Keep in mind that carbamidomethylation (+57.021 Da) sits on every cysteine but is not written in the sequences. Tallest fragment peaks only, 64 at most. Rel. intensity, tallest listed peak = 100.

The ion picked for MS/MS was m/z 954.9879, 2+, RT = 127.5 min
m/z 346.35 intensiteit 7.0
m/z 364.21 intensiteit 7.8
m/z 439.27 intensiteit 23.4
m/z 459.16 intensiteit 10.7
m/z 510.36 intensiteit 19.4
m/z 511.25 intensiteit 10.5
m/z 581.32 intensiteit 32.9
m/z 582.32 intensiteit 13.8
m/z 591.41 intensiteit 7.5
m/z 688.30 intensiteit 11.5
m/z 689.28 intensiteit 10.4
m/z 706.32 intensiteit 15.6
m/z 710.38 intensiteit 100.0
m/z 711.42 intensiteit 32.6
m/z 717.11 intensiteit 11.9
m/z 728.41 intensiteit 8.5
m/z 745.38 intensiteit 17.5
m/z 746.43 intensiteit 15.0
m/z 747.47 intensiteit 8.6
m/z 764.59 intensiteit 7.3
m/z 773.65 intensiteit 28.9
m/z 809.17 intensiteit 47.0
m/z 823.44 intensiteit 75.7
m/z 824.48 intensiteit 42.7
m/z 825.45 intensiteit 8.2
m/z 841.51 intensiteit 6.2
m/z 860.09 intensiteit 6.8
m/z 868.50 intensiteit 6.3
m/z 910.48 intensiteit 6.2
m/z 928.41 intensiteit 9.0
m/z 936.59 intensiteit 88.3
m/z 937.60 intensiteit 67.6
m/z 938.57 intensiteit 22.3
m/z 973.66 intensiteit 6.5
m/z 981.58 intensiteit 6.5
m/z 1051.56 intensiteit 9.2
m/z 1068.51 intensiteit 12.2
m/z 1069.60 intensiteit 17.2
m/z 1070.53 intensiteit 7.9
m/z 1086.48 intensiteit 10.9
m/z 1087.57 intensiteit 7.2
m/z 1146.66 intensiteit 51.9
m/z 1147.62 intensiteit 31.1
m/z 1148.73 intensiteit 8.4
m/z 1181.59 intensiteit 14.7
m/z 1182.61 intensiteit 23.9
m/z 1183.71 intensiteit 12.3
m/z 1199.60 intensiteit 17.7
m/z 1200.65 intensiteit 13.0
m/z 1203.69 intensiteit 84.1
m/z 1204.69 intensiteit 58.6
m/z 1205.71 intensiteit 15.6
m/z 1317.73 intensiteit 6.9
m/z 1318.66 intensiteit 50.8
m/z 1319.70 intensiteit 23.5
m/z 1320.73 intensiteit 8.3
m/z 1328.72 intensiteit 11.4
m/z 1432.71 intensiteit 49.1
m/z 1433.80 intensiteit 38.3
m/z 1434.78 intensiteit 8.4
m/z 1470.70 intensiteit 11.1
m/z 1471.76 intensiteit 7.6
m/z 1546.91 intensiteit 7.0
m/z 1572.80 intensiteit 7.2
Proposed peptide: EYALNN[+0.9840]GPILIEAATYR [95%]
Modifications: deamidation on N6; Formula: C86H133N21O28; Precursor mass error: -0.9 ppm; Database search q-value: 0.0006; Order not fixed by the main ion series: E1-Y2, P8-I9, T15-R17
What each peak is: 346.35 (b3-H2O), 364.21 (b3), 439.27 (y3), 459.16 (b4-H2O), 510.36 (y4), 581.32 (y5), 582.32 (y5 iso1), 591.41 (b5), 688.30 (b6-H2O), 706.32 (b6), 710.38 (y6), 711.42 (y6 iso1), 717.11 (y13 2+), 745.38 (b7-H2O), 764.59 (y14-H2O 2+), 773.65 (y14 2+), 809.17 (y15 2+), 823.44 (y7), 824.48 (y7 iso1), 936.59 (y8), 937.60 (y8 iso1), 973.66 (b9), 1068.51 (b10-H2O), 1069.60 (b10-NH3), 1070.53 (b10-NH3 iso1), 1086.48 (b10), 1087.57 (b10 iso1), 1146.66 (y10), 1147.62 (y10 iso1), 1181.59 (b11-H2O), 1182.61 (b11-NH3), 1183.71 (b11-NH3 iso1), 1199.60 (b11), 1200.65 (b11 iso1), 1203.69 (y11), 1204.69 (y11 iso1), 1318.66 (y12), 1319.70 (y12 iso1), 1328.72 (b12), 1432.71 (y13), 1433.80 (y13 iso1), 1470.70 (b14), 1471.76 (b14 iso1)

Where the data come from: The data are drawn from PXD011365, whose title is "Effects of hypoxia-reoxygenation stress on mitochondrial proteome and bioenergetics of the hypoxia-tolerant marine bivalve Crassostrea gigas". Sample from Magallana gigas. Sample conditions: material: gill mitochondria; extract: phosphoprotein-enriched mitochondrial proteins. Cleaved with trypsin. Tandem mass spectra were obtained by CID. Fragments were measured at unit resolution, so match them within 0.5 m/z.